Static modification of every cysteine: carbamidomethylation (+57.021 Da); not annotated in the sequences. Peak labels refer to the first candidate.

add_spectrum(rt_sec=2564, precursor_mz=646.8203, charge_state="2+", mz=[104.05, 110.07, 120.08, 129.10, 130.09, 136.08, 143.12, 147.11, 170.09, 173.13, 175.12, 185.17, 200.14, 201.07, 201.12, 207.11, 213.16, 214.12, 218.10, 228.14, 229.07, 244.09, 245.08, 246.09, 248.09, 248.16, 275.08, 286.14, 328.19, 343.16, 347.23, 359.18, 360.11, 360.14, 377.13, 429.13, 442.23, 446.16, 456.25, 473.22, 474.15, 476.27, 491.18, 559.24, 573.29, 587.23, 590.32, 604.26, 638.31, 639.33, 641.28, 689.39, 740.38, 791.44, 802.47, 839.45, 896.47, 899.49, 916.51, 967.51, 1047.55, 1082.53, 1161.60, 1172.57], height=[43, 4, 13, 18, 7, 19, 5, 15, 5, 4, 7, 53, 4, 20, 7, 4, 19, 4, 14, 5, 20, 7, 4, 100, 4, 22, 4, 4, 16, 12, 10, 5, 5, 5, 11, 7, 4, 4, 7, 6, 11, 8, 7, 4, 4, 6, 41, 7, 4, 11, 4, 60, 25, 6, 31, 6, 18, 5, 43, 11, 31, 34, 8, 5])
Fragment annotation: imm(M) 104.05 | y1-H2O 129.10 | y1-NH3 130.09 | y1 147.11 | int VT-CO 173.13 | int LV-CO 185.17 | int NL-CO 200.14 | int VT 201.12 | int LV 213.16 | int VN 214.12 | a2 218.10 | int NL 228.14 | b2-NH3 229.07 | int NE 244.09 | b2 246.09 | y2 248.16 | int VNE 343.16 | y3 347.23 | int MNL 359.18 | b3-NH3 360.11 | int NMN 360.14 | b3 377.13 | int VNEV 442.23 | int LVNE 456.25 | int NMNL 473.22 | b4-NH3 474.15 | y4 476.27 | b4 491.18 | y5-NH3 573.29 | b5-NH3 587.23 | y5 590.32 | b5 604.26 | parent-NH3^2 638.31 | y6 689.39 | y7 802.47 | y8-NH3 899.49 | y8 916.51 | y9 1047.55 | y10 1161.60
Proposed sequence: MNMNLVNEVTK
Conf.: almost certain
Modifications: none
Elemental formula: C53H93N15O18S2
Calculated monoisotopic mass: 1291.6264 Da
Bond coverage: 10 of 10
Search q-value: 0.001
Observed mass: 1291.626 Da

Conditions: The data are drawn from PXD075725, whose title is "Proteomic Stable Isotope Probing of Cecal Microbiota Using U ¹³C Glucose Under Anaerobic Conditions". The sample: organism: mouse cecal microbiota; treatment: 100% U-13C glucose labelling; medium: deoxygenated M9 medium with 0.3 g/L sodium thioglycolate; setting: anaerobic incubation. Digested with trypsin. Tandem mass spectra were obtained on Orbitrap Fusion Lumos by means of HCD fragmentation.